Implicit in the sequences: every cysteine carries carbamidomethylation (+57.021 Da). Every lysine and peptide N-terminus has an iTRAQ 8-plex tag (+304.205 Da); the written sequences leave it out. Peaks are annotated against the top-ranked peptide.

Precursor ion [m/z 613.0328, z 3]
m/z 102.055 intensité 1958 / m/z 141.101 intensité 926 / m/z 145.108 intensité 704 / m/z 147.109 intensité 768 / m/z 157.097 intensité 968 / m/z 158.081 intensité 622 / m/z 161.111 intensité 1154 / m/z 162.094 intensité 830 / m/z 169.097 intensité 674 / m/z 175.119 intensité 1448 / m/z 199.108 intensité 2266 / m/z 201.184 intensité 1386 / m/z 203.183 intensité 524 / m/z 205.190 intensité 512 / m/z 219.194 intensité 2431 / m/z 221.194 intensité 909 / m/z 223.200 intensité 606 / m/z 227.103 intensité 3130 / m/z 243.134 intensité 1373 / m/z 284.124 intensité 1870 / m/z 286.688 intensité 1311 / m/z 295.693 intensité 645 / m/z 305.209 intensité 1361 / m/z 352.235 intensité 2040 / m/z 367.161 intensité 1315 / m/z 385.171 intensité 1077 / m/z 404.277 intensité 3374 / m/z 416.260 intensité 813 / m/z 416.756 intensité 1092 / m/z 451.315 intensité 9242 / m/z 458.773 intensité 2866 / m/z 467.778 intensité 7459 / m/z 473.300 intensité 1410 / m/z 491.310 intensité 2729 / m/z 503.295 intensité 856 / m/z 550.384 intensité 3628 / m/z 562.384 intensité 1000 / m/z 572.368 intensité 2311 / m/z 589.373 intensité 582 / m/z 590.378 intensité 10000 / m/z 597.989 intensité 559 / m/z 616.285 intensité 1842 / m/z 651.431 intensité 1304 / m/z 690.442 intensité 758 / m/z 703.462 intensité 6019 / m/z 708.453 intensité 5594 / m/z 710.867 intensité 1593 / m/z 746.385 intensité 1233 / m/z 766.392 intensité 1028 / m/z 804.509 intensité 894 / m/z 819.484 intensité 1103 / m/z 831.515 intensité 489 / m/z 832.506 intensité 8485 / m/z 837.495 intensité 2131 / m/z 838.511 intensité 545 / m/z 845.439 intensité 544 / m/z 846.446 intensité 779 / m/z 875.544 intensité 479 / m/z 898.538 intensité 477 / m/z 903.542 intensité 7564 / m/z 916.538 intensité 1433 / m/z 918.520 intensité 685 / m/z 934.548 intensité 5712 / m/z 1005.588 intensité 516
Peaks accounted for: 451.315 -> y1 +K; 550.384 -> y2 +V; 651.431 -> y3 +T; 708.453 -> y4 +G; 837.495 -> y5 +E; 934.548 -> y6 +P; 467.778 -> y6 2+; 1005.588 -> y7 +A; 503.295 -> y7 2+; 404.277 -> b1 +V; 491.310 -> b2 +S; 590.378 -> b3 +V; 703.462 -> b4 +I; 832.506 -> b5 +E; 903.542 -> b6 +A; 690.442 -> y4-H2O; 819.484 -> y5-H2O; 916.538 -> y6-H2O; 458.773 -> y6-H2O 2+; 473.300 -> b2-H2O; 572.368 -> b3-H2O; 562.384 -> a3; 804.509 -> a5; 875.544 -> a6; 141.101 -> AP-CO internal; 169.097 -> AP internal; 199.108 -> PE-CO internal; 227.103 -> PE internal; 243.134 -> IE internal; 284.124 -> PEG internal; 385.171 -> PEGT internal; 102.055 -> imm(E); 305.209 -> whole tag
Likeliest peptide: VSVIEAPEGTVK
Estimated probability: 99%
PTMs: only the fixed ones | Formula: C68[13C]14H141N19[15N]2O25 | Calculated monoisotopic mass: 1836.0818 Da | Intensity explained: 77% | Backbone bonds with an ion: 11 of 11 | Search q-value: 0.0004 | Source protein: Pyruvate kinase (PK3, Q2TSW8) | Location: 508-519 | Species: Phaeodactylum tricornutum | Order not shown by the fragments: none

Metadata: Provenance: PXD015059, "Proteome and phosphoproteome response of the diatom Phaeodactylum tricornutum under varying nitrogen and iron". Derived from Phaeodactylum tricornutum. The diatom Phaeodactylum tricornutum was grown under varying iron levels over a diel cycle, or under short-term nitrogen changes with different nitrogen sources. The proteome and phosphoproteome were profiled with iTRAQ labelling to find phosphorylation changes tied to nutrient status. Sample conditions: material: cells. The protein sample was treated with trypsin for digestion. Instrument for these spectra: LTQ Orbitrap Velos.